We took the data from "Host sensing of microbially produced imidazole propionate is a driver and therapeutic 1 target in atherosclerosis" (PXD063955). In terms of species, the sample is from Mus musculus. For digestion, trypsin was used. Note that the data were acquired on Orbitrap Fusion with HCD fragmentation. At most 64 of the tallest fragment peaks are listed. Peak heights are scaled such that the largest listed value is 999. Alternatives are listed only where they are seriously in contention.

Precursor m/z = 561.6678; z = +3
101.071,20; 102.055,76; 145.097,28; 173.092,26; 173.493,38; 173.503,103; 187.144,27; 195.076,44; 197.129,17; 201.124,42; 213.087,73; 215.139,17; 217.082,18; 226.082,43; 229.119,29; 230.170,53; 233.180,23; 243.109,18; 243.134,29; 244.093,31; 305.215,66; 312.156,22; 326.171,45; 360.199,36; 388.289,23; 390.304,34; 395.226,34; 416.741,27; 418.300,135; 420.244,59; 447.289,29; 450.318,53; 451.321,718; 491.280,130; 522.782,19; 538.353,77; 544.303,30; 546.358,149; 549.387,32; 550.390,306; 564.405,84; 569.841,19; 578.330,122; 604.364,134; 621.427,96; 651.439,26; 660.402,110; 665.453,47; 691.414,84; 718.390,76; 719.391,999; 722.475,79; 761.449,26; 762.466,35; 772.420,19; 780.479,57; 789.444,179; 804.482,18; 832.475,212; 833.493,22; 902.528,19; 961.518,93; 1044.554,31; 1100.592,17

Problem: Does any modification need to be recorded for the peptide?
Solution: Yep: a TMTpro tag on the N-terminus, deamidation on N4 and a TMTpro tag on K10.

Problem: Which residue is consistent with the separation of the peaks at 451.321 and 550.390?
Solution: The separation is 99.069, consistent with valine (V) at residue mass 99.068.

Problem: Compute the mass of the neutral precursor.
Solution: 1681.982 Da, obtained as 3 × (m/z − 1.00728).

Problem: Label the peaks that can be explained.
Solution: 451.321 y1 +K(+304.21); 550.390 y2 +V; 621.427 y3 +A; 722.475 y4 +T; 420.244 b1 +(+304.21)-D; 491.280 b2 +A; 604.364 b3 +L; 719.391 b4 +N(+0.98); 832.475 b5 +I; 961.518 b6 +E; 1044.554 b7-H2O; 804.482 a5; 145.097 int(TA-CO); 173.092 int(TA); 201.124 int(LN(+0.98)-CO); 215.139 int(IE-CO); 229.119 int(LN(+0.98)); 243.134 int(IE); 102.055 immonium E; 305.215 whole tag

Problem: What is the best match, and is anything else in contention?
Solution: (+304.21)-DALN(+0.98)IETAVK(+304.21)
ID confidence: 99%